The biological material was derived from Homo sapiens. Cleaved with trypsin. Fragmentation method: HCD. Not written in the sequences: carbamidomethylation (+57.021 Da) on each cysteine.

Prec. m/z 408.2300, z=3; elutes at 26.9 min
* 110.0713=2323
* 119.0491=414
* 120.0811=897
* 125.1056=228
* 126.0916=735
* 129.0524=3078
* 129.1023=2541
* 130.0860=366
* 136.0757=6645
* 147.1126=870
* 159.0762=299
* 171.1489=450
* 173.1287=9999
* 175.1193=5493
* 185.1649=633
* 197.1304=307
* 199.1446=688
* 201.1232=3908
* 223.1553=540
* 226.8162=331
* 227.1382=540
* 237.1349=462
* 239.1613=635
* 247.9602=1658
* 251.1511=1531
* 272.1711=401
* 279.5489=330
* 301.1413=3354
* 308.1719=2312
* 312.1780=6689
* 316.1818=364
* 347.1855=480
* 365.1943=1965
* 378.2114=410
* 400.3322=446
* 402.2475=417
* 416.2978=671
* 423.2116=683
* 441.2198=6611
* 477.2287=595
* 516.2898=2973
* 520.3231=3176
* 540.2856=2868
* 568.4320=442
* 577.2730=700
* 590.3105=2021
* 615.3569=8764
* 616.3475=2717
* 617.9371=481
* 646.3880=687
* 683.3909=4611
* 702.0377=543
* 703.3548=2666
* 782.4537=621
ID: [Acetyl]-KHVLYVEHR (95%)
Modified residues: acetylation on the N-terminus; Elemental formula: C56H87N17O14; Precursor mass error: +5.2 ppm; Protein: Ribosome quality control complex subunit TCF25 (TCF25, Q9BQ70); Protein positions: 175-183; Measured neutral mass: 1221.668 Da; Order not fixed by the main ion series: K1-H2, V3-L4
Annotated peaks: 110.0713 H immonium, 136.0757 Y immonium, 175.1193 y1, 237.1349 int. HV, 308.1719 b2, 312.1780 y2, 423.2116 y3-18, 441.2198 y3, 520.3231 b4, 540.2856 y4, 683.3909 b5, 703.3548 y5, 782.4537 b6